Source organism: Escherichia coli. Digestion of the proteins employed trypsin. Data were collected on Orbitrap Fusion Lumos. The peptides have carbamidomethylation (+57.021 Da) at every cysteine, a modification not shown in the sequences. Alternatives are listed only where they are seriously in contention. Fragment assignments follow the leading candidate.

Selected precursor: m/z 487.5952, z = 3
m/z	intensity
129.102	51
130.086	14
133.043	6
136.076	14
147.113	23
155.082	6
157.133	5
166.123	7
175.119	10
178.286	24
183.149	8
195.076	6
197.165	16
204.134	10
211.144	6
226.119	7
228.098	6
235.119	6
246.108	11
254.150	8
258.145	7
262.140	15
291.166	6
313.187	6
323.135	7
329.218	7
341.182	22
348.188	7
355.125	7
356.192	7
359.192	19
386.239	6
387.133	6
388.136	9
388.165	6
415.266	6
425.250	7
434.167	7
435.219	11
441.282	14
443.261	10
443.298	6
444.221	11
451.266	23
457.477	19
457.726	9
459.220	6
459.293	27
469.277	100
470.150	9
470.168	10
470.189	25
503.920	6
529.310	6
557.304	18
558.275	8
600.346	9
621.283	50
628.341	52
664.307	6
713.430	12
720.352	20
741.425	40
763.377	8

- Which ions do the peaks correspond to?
  y(1)-H2O at 129.102; y(1)-NH3 at 130.086; y(1) at 147.113; y(2) at 204.134; y(3) at 291.166; y(4) at 348.188; y(5) at 435.219; b(4) at 444.221; a(5) at 529.310; b(5) at 557.304; a(6) at 600.346; y(7) at 621.283; b(6) at 628.341; a(7) at 713.430; y(8) at 720.352; b(7) at 741.425

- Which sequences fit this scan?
  RGETIALVGESGSGK
P(correct): 0.95
Close rivals: RGETLAIVGESGSGK (prob. 0.05)
The I/L forms fit the peaks equally well.

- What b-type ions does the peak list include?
  b4, b5, b6 and b7.

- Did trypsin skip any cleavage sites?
  1: after R1.

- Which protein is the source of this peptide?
  Uncharacterized ABC transporter ATP-binding protein YbbA (ybbA, P0A9T9), residues 35 to 49; it is shared, with other genes numbering 1.